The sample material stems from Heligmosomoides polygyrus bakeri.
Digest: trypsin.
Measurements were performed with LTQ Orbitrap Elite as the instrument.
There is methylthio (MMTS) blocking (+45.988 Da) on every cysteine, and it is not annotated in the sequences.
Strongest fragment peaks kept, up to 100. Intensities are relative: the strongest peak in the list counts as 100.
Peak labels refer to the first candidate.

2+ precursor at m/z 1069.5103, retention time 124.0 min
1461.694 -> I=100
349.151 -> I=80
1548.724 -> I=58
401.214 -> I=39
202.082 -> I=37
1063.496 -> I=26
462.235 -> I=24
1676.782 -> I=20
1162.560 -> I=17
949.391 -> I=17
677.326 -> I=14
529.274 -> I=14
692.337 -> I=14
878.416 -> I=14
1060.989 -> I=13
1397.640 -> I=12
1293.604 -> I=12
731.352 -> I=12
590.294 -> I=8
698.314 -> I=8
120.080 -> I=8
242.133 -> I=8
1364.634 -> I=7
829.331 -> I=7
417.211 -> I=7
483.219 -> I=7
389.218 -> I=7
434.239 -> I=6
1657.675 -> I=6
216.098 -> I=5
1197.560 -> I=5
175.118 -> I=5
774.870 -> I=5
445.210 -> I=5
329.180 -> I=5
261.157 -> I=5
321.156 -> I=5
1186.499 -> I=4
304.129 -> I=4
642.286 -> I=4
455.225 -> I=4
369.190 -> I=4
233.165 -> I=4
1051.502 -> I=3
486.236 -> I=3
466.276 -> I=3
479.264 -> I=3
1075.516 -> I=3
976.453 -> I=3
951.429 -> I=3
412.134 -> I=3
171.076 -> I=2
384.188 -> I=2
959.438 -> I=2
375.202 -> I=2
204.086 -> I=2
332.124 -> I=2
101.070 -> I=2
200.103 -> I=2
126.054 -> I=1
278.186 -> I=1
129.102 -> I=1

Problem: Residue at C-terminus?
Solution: Arginine, symbol R.

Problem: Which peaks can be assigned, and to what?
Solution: 101.070: immonium Q; 120.080: immonium F; 175.118: y1; 202.082: b2; 216.098: QS internal; 321.156: a3; 329.180: LQS internal; 332.124: b3-NH3; 349.151: b3; 375.202: NFL internal; 384.188: y3-NH3; 389.218: FLQ internal; 401.214: y3; 434.239: a4; 445.210: b4-NH3; 462.235: b4; 529.274: y4; 590.294: b5; 677.326: b6; 692.337: y5; 731.352: y12(2+); 774.870: y13(2+); 878.416: y6; 959.438: b9-NH3; 976.453: b9; 1060.989: prec-NH3(2+); 1063.496: y8; 1075.516: b10; 1162.560: y9; 1293.604: y10; 1364.634: y11; 1461.694: y12; 1548.724: y13; 1676.782: y14

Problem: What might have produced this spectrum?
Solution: SNFLQSPAMVNAWYQPER
P(correct): 99%
Not ruled out: none found

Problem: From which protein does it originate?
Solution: Peptidase_M13 domain-containing protein (A0A183GJZ9), residues 344 to 361 (not unique: other genes encoding it, 2).

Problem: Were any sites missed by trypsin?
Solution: There are none.